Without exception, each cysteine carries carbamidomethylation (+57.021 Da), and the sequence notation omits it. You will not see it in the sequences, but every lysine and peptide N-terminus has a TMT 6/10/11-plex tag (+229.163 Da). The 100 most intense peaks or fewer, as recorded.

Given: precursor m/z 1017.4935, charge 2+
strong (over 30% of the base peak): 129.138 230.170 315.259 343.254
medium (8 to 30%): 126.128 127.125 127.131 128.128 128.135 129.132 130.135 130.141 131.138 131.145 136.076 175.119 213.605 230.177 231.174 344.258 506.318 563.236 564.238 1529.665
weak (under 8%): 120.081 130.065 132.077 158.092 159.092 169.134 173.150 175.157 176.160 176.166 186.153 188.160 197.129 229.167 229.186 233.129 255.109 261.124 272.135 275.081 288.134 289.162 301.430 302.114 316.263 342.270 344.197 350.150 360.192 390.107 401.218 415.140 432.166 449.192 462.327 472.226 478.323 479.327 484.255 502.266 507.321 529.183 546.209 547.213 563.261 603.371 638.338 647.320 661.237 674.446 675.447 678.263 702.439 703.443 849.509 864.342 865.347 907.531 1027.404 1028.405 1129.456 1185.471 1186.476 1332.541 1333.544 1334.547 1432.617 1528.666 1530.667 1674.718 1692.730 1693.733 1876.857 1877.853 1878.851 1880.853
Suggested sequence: IYPVFGTYWDNCNR
Probability: 99%
Cleavages seen: 12 of 13
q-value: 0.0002
Taxon: Mus musculus
Assigned peaks: tag ion at 230.170, reporter ion at 129.138, b1+ at 343.254, a1+ at 315.259, y4+ at 563.236, b2+ at 506.318, reporter ion at 126.128, reporter ion at 131.145, reporter ion at 127.131, tag ion 13C at 231.174, reporter ion at 130.141, reporter ion at 129.132, reporter ion at 128.128, reporter ion at 130.135, imm(Y) at 136.076, y1+ at 175.119, reporter ion at 128.135, reporter ion at 131.138, b1+ 13C at 344.258, y4+ 13C at 564.238, reporter ion at 127.125, a1+ 13C at 316.263, y4-NH3+ at 546.209, internal-PV-CO at 169.134, a2+ at 478.323, imm(W) at 159.092, b2+ 13C at 507.321, y2-NH3+ at 272.135, internal-PV at 197.129, b4+ at 702.439, y1-NH3+ at 158.092, internal-YP-CO at 233.129, imm(F) at 120.081, a4+ at 674.446, internal-NC at 275.081, b3+ at 603.371, internal-YP at 261.124, y4-NH3+ 13C at 547.213, y12+ at 1528.666, y10+ at 1332.541, y2+ at 289.162, y3+ at 449.192, y5+ at 678.263, y5-NH3+ at 661.237, y3-NH3+ at 432.166, a4+ 13C at 675.447, a2+ 13C at 479.327, internal-PVF at 344.197, b5+ at 849.509, internal-PVFGT at 502.266, y6+ at 864.342, internal-YW at 350.150, y7+ at 1027.404, internal-DNC at 390.107, internal-YPV at 360.192, b4+ 13C at 703.443, internal-WD at 302.114, internal-PVFG at 401.218, y6+ 13C at 865.347, y7+ 13C at 1028.405, y9+ at 1185.471

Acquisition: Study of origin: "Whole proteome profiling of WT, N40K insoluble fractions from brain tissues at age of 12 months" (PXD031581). Sample: Mus musculus. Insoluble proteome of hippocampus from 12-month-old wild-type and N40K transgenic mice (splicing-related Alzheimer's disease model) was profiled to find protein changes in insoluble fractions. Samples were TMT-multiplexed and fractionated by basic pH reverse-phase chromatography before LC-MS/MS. The sample: run type: fraction series; material: hippocampus; time: 12 months of age; extract: RIPA-insoluble fraction (8 M urea, 2% SDS); tmt mix: wild type and N40K transgenic; fraction: 36. Protein cleavage by trypsin. Instrument and fragmentation method: Q Exactive HF, HCD.